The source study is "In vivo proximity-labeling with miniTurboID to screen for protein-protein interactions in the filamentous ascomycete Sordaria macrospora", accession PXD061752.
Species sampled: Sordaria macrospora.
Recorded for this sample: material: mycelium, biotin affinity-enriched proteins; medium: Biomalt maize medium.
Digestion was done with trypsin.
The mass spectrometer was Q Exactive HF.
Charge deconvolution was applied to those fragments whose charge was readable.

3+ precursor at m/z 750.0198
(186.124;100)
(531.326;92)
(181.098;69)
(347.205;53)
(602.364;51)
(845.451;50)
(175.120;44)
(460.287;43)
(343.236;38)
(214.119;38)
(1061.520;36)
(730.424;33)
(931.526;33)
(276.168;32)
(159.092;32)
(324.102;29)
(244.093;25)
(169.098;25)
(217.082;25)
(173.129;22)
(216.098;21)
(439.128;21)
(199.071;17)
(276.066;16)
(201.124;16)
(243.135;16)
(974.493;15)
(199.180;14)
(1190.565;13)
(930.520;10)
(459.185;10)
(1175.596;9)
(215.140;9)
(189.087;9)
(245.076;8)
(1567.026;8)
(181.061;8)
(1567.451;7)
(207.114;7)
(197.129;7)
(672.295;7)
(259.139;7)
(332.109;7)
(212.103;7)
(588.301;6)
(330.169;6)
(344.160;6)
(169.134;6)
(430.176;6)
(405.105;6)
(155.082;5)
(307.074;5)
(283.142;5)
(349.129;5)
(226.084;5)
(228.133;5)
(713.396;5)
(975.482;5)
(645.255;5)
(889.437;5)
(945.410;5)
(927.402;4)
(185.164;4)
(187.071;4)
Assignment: NVSQQDWSLESEDQAALATR (confidence 99%)
Chemical formula: C93H146N28O37
Calculated monoisotopic mass: 2247.0404 Da
Intensity explained: 70%
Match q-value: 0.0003
Precursor neutral mass: 2247.038 Da
Order not fixed by the main ion series: N1-V2, S3-D6, W7-S8
Ions assigned:
(186.124;100) [a2+]
(531.326;92) [y5+]
(181.098;69) [unknown]
(347.205;53) [y3+]
(602.364;51) [y6+]
(845.451;50) [y8+]
(175.120;44) [y1+]
(460.287;43) [y4+]
(343.236;38) [unknown]
(214.119;38) [b2+]
(1061.520;36) [y10+]
(730.424;33) [y7+]
(931.526;33) [unknown]
(276.168;32) [y2+]
(159.092;32) [imm. W]
(324.102;29) [unknown]
(244.093;25) [internal QD]
(169.098;25) [unknown]
(217.082;25) [internal ES]
(173.129;22) [internal SL-CO]
(216.098;21) [internal SQ]
(439.128;21) [unknown]
(199.071;17) [internal ES-H2O]
(276.066;16) [unknown]
(201.124;16) [internal SL]
(243.135;16) [internal LE]
(974.493;15) [y9+]
(199.180;14) [unknown]
(1190.565;13) [y11+]
(930.520;10) [unknown]
(459.185;10) [internal SQQD]
(1175.596;9) [unknown]
(215.140;9) [internal LE-CO]
(189.087;9) [internal ES-CO]
(245.076;8) [internal ED]
(1567.026;8) [unknown]
(181.061;8) [unknown]
(1567.451;7) [unknown]
(207.114;7) [unknown]
(197.129;7) [unknown]
(672.295;7) [b6+]
(259.139;7) [y2-NH3+]
(332.109;7) [internal SED]
(212.103;7) [unknown]
(588.301;6) [unknown]
(330.169;6) [internal SLE]
(344.160;6) [internal SQQ]
(169.134;6) [unknown]
(430.176;6) [internal QDW]
(405.105;6) [unknown]
(155.082;5) [unknown]
(307.074;5) [unknown]
(283.142;5) [b3-H2O+]
(349.129;5) [unknown]
(226.084;5) [unknown]
(228.133;5) [unknown]
(713.396;5) [y7-NH3+]
(975.482;5) [unknown]
(645.255;5) [unknown]
(889.437;5) [unknown]
(945.410;5) [b8+]
(927.402;4) [b8-H2O+]
(185.164;4) [unknown]
(187.071;4) [unknown]